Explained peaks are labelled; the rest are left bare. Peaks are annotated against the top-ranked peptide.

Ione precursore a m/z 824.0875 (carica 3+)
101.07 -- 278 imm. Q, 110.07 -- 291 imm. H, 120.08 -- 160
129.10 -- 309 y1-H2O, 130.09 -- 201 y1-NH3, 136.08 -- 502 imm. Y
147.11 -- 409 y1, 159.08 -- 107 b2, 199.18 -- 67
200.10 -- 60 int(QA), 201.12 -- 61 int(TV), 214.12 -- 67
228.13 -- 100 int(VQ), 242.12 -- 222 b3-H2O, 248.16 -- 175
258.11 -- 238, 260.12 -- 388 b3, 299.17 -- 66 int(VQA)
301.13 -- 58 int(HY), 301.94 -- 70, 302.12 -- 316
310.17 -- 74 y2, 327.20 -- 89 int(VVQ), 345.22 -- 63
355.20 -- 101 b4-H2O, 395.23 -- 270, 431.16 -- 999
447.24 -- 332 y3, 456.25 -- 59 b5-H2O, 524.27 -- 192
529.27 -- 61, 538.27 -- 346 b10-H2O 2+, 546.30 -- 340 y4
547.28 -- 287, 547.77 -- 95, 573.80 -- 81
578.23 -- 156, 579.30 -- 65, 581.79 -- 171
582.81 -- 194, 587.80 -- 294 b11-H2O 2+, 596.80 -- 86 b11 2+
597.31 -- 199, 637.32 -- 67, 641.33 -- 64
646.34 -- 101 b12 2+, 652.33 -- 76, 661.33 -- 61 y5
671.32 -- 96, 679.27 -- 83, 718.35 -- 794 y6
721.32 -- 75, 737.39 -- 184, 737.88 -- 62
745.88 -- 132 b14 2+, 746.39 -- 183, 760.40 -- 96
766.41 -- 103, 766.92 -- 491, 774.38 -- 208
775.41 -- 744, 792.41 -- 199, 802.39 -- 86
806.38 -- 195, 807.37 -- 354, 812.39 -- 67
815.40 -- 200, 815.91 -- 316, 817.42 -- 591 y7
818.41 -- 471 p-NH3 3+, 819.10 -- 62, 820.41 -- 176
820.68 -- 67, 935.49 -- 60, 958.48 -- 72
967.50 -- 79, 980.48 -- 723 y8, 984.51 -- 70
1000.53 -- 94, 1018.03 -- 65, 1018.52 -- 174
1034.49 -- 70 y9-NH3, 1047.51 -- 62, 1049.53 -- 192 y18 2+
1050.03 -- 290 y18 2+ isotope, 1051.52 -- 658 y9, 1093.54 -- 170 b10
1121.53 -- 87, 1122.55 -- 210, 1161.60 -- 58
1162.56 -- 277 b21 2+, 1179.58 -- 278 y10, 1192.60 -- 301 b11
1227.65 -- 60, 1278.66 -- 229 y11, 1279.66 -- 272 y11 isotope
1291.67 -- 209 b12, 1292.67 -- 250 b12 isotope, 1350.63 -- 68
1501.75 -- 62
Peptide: TGTLTTNRM[+15.9949]TVVQAYVGDVHYK
Confidence in the match: 99%
Modifications: oxidation on M9; Elemental formula: C107H172N30O35S; Mass error: +3.4 ppm; Bonds covered: 15 of 21; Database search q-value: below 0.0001; From protein: Plasma membrane calcium-transporting ATPase 2 (Atp2b2, Q9R0K7); Residues: 456-477

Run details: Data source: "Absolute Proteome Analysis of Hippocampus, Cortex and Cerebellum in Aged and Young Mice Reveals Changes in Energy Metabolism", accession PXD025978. Origin (species): Mus musculus. The enzyme used for digestion was trypsin. The measurements used Q Exactive HF as the mass spectrometer and HCD for fragmentation.